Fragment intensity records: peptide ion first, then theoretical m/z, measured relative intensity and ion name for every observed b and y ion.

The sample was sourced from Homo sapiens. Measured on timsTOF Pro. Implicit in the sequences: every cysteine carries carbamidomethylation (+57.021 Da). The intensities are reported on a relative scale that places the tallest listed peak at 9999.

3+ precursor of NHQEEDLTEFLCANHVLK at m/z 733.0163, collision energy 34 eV
* 252.109, 3166 "b2"
* 359.265, 6210 "y3"
* 380.168, 559 "b3"
* 421.221, 1553 "y7++"
* 433.686, 4843 "b7++"
* 477.763, 5029 "y8++"
* 484.209, 9999 "b8++"
* 496.324, 6772 "y4"
* 509.210, 3105 "b4"
* 548.731, 5961 "b9++"
* 551.297, 5961 "y9++"
* 610.367, 1305 "y5"
* 615.819, 1428 "y10++"
* 622.265, 3044 "b10++"
* 638.253, 5405 "b5"
* 666.342, 3044 "y11++"
* 681.404, 5092 "y6"
* 753.280, 3415 "b6"
* 758.822, 5712 "b12++"
* 780.398, 5219 "y13++"
* 841.435, 5463 "y7"
* 866.364, 3105 "b7"
* 909.441, 2920 "y15++"
* 954.519, 1490 "y8"
* 967.412, 1490 "b8"
* 969.426, 3230 "b16++"
* 973.470, 3230 "y16++"
* 1025.968, 2920 "b17++"
* 1096.454, 5219 "b9"
* 1101.587, 2856 "y9"
* 1230.630, 1739 "y10"
* 1243.523, 3291 "b10"
* 1356.607, 2732 "b11"
* 1444.762, 559 "y12"

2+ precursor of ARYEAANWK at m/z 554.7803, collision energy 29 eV
* 228.146, 5517 "b2"
* 333.192, 1551 "y2"
* 447.235, 6376 "y3"
* 520.251, 2844 "b4"
* 589.309, 5258 "y5"
* 591.289, 3964 "b5"
* 662.326, 6205 "b6"
* 718.352, 3535 "y6"
* 776.369, 9999 "b7"
* 881.415, 776 "y7"
* 962.448, 5087 "b8"

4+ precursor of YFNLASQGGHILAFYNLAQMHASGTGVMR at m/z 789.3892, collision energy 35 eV
* 311.139, 4558 "b2"
* 425.182, 5825 "b3"
* 458.227, 5571 "y9++"
* 462.249, 8481 "y4"
* 523.747, 9491 "y10++"
* 538.251, 8354 "b10++"
* 538.266, 9237 "b4"
* 609.303, 2531 "b5"
* 620.318, 6327 "y6"
* 623.295, 7089 "y12++"
* 651.336, 5698 "b12++"
* 707.350, 1393 "y7"
* 778.388, 5063 "y8"
* 881.415, 2658 "b8"
* 891.924, 5444 "y16++"
* 898.941, 7719 "b16++"
* 915.447, 2658 "y9"
* 927.443, 5825 "y17++"
* 983.985, 9491 "y18++"
* 991.002, 5063 "b18++"
* 1040.527, 9999 "y19++"
* 1046.487, 2531 "y10"
* 1075.496, 4177 "b10"
* 1358.667, 1393 "y13"
* 1372.701, 3672 "b13"

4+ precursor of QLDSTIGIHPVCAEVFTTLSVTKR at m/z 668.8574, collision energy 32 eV
* 352.227, 8027 "y6++"
* 402.751, 6186 "y7++"
* 404.262, 5790 "y3"
* 444.209, 7499 "b4"
* 453.274, 6445 "y8++"
* 503.330, 7499 "y4"
* 526.809, 2368 "y9++"
* 581.317, 7499 "b11++"
* 590.362, 5659 "y5"
* 696.851, 7499 "b13++"
* 703.446, 6186 "y6"
* 756.398, 9472 "y13++"
* 804.494, 2763 "y7"
* 828.446, 5395 "b8"
* 854.459, 7763 "y15++"
* 905.541, 9999 "y8"
* 985.488, 2632 "b18++"
* 1008.041, 8027 "y18++"
* 1052.610, 4079 "y9"
* 1064.583, 3684 "y19++"
* 1115.107, 8944 "y20++"
* 1151.678, 4472 "y10"
* 1280.721, 1316 "y11"

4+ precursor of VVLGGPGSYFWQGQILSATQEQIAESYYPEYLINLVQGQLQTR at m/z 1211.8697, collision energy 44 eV
* 517.309, 5053 "y4"
* 645.368, 3225 "y5"
* 667.377, 9032 "b8"
* 702.389, 5161 "y6"
* 830.441, 5805 "b9"
* 830.448, 5912 "y7"
* 929.516, 6342 "y8"
* 968.020, 9999 "y16++"
* 977.509, 2580 "b10"
* 1042.600, 2580 "y9"
* 1156.643, 2580 "y10"
* 1157.589, 4409 "y19++"
* 1163.588, 4516 "b11"
* 1193.108, 1075 "y20++"
* 1291.647, 1183 "b12"
* 1378.201, 2043 "y23++"
* 1476.727, 968 "b14"
* 1528.272, 4838 "y26++"
* 1571.788, 4624 "y27++"

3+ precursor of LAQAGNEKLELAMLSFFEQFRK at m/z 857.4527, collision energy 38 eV
* 313.187, 6450 "b3"
* 384.224, 2795 "b4"
* 450.282, 5698 "y3"
* 501.264, 9999 "y7++"
* 527.780, 1075 "b10++"
* 544.780, 3332 "y8++"
* 578.341, 2903 "y4"
* 601.322, 6772 "y9++"
* 619.841, 8817 "b12++"
* 666.842, 2365 "y10++"
* 684.331, 968 "b7"
* 685.361, 5912 "b13++"
* 707.383, 5698 "y5"
* 785.419, 4624 "b15++"
* 854.452, 968 "y6"
* 932.487, 968 "b17++"
* 944.013, 3332 "y15++"
* 1001.520, 2688 "y7"
* 1054.553, 968 "b10"
* 1088.552, 1936 "y8"
* 1094.067, 5161 "y18++"
* 1129.586, 2903 "y19++"
* 1167.637, 3440 "b11"
* 1193.615, 3872 "y20++"
* 1201.636, 1075 "y9"
* 1229.133, 7094 "y21++"
* 1238.674, 3547 "b12"

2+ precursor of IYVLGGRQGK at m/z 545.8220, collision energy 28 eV
* 147.113, 5668 "y1"
* 332.193, 9667 "y3"
* 545.315, 8334 "y5"
* 546.329, 3667 "b5"
* 602.337, 9999 "y6"
* 759.451, 6498 "b7"

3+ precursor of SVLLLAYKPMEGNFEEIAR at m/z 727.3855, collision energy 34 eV
* 300.192, 8749 "b3"
* 359.240, 5454 "y3"
* 413.276, 8066 "b4"
* 488.283, 4431 "y4"
* 526.360, 2273 "b5"
* 597.397, 4318 "b6"
* 617.325, 6137 "y5"
* 646.801, 5229 "y11++"
* 710.848, 3977 "y12++"
* 764.394, 1136 "y6"
* 792.380, 6362 "y13++"
* 827.898, 1363 "y14++"
* 878.437, 2842 "y7"
* 884.440, 9999 "y15++"
* 935.458, 3750 "y8"
* 940.982, 9433 "y16++"
* 997.524, 7270 "y17++"
* 1064.501, 6591 "y9"
* 1116.649, 4545 "b10"
* 1195.541, 2500 "y10"
* 1292.594, 5454 "y11"
* 1302.713, 6933 "b12"
* 1420.689, 2500 "y12"

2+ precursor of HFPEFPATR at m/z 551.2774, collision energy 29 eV
* 285.135, 9999 "b2"
* 444.257, 4819 "y4"
* 591.325, 4577 "y5"
* 658.298, 4819 "b5"
* 817.420, 9760 "y7"
* 964.489, 5058 "y8"

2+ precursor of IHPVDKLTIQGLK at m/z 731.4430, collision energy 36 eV
* 251.150, 6767 "b2"
* 445.277, 6459 "y4"
* 447.271, 1538 "b4"
* 690.393, 9999 "b6"
* 1211.736, 1692 "y11"

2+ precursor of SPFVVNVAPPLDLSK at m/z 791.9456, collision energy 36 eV
* 185.092, 1600 "b2"
* 332.160, 3867 "b3"
* 347.229, 3532 "y3"
* 431.229, 5000 "b4"
* 462.256, 666 "y4"
* 530.297, 9999 "b5"
* 575.340, 1733 "y5"
* 644.340, 5200 "b6"
* 672.393, 3798 "y6"
* 743.409, 6533 "b7"
* 769.445, 4865 "y7"
* 814.446, 2400 "b8"
* 840.483, 7465 "y8"
* 911.499, 1533 "b9"
* 939.551, 1200 "y9"
* 1053.594, 3266 "y10"
* 1152.662, 8466 "y11"
* 1251.731, 1933 "y12"
* 1398.799, 3266 "y13"

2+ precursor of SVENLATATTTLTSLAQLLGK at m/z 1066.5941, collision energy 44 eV
* 317.218, 9999 "y3"
* 430.302, 2279 "y4"
* 543.277, 1645 "b5"
* 558.361, 3672 "y5"
* 614.314, 5444 "b6"
* 629.398, 6327 "y6"
* 715.362, 6454 "b7"
* 786.399, 4558 "b8"
* 829.514, 7470 "y8"
* 887.447, 7343 "b9"
* 930.562, 4558 "y9"
* 988.495, 1393 "b10"
* 1043.646, 4558 "y10"
* 1144.694, 4809 "y11"
* 1202.626, 5825 "b12"
* 1245.741, 2658 "y12"
* 1303.674, 4050 "b13"
* 1346.789, 5698 "y13"
* 1417.826, 1139 "y14"
* 1503.790, 1393 "b15"
* 1518.874, 6581 "y15"
* 1589.911, 6454 "y16"

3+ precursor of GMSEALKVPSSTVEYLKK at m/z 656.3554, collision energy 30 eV
* 276.101, 4423 "b3"
* 484.277, 5131 "y8++"
* 551.355, 5400 "y4"
* 576.319, 3361 "y10++"
* 589.265, 4069 "b6"
* 625.853, 5131 "y11++"
* 644.334, 3274 "b13++"
* 680.398, 4514 "y5"
* 689.901, 6904 "y12++"
* 708.856, 3982 "b14++"
* 717.360, 3628 "b7"
* 746.443, 3894 "y13++"
* 779.466, 1858 "y6"
* 781.961, 3361 "y14++"
* 816.428, 2654 "b8"
* 846.483, 4423 "y15++"
* 880.514, 3715 "y7"
* 889.999, 9999 "y16++"
* 967.546, 796 "y8"
* 1000.513, 1858 "b10"
* 1054.578, 5400 "y9"
* 1087.545, 796 "b11"
* 1151.631, 6108 "y10"
* 1188.593, 1770 "b12"
* 1250.699, 4956 "y11"